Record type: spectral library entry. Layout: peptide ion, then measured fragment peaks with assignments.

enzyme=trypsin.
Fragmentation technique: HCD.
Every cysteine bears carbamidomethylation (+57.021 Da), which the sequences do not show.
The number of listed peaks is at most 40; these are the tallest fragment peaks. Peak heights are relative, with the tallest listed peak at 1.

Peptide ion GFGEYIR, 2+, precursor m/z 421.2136
70.066 [0.22]
70.815 [0.03]
72.082 [0.21]
74.061 [0.05]
84.045 [0.08] [immonium E-H2O]
84.081 [0.13]
86.097 [0.64] [immonium L/I]
88.040 [0.05]
101.071 [0.03]
102.056 [0.03] [immonium E]
104.053 [0.04]
110.072 [0.04]
120.081 [1.00] [immonium F]
129.103 [0.10]
130.086 [0.06]
136.076 [0.19] [immonium Y]
147.113 [0.09]
158.092 [0.04] [y1-NH3]
175.119 [0.21] [y1]
177.102 [0.99] [a2]
183.149 [0.05]
187.072 [0.04] [internal GE]
199.181 [0.04]
201.124 [0.27]
205.097 [0.13] [b2]
229.118 [0.08]
249.160 [0.04]
262.119 [0.04] [b3]
271.176 [0.05] [y2-NH3]
288.203 [0.06] [y2]
310.177 [0.03]
350.135 [0.08] [internal GEY]
390.211 [0.03]
412.210 [0.04] [p-H2O++]
434.239 [0.03] [y3-NH3]
451.267 [0.15] [y3]
499.299 [0.08]
580.308 [0.05] [y4]
612.384 [0.09]
637.331 [0.60] [y5]
How sure: near certain

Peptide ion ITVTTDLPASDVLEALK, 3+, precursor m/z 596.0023
129.103 [0.29] [y1-H2O]
136.076 [0.15]
141.102 [0.27]
147.113 [0.31] [y1]
159.092 [0.26]
169.098 [0.22]
173.129 [0.28]
175.119 [0.15]
183.113 [0.31]
187.144 [0.29] [a2]
197.129 [0.18] [b2-H2O]
201.124 [0.92]
207.113 [0.14]
215.139 [0.23] [b2]
229.119 [0.71]
232.141 [0.75]
296.197 [0.27] [b3-H2O]
316.149 [0.17]
318.129 [0.24] [internal TTD]
331.234 [0.18] [y3]
347.168 [0.16]
371.156 [0.16] [internal PASD]
460.283 [0.20] [y4]
486.266 [0.14]
521.793 [0.48] [y10++]
533.247 [0.53]
573.358 [0.31] [y5]
613.320 [0.26] [b6-H2O]
631.328 [0.35] [b6]
646.333 [0.53]
672.433 [0.23] [y6]
726.405 [0.16] [b7-H2O]
761.359 [0.54]
787.461 [0.17] [y7]
848.390 [1.00]
874.490 [0.57] [y8]
945.530 [0.41] [y9]
961.477 [0.48]
1042.583 [0.47] [y10]
1076.500 [0.36]
How sure: near certain